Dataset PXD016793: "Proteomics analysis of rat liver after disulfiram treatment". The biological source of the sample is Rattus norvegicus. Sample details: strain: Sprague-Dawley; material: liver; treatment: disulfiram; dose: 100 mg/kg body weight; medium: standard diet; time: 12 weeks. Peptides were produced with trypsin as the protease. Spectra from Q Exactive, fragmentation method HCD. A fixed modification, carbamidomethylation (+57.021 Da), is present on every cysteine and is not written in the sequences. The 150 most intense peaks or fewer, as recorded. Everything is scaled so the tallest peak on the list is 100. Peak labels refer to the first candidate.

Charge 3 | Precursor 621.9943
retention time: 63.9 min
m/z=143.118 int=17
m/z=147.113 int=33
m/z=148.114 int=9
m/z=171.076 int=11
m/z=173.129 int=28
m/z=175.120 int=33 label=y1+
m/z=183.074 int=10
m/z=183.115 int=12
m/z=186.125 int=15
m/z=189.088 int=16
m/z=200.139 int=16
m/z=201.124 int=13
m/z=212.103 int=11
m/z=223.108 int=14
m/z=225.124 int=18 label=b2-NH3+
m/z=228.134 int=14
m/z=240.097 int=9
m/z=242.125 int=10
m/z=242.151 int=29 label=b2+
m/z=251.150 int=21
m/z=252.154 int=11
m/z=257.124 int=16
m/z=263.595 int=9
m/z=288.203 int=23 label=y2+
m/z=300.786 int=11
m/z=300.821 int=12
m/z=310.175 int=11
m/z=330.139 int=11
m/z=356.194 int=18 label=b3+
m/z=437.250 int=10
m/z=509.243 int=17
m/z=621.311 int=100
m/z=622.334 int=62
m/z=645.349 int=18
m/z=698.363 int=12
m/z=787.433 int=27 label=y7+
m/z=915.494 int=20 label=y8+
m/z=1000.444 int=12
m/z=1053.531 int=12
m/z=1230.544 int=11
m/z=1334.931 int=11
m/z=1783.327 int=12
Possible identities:
- LQNLSQQHQAAVEELR 0.99
Mods: none
Molecular formula: C78H130N26O27
Cleavages seen: 6 of 15
Taxon: Rattus norvegicus
Observed mass: 1862.961 Da
Residues the ladder does not order: L1-Q2, L4-H8, A10-E14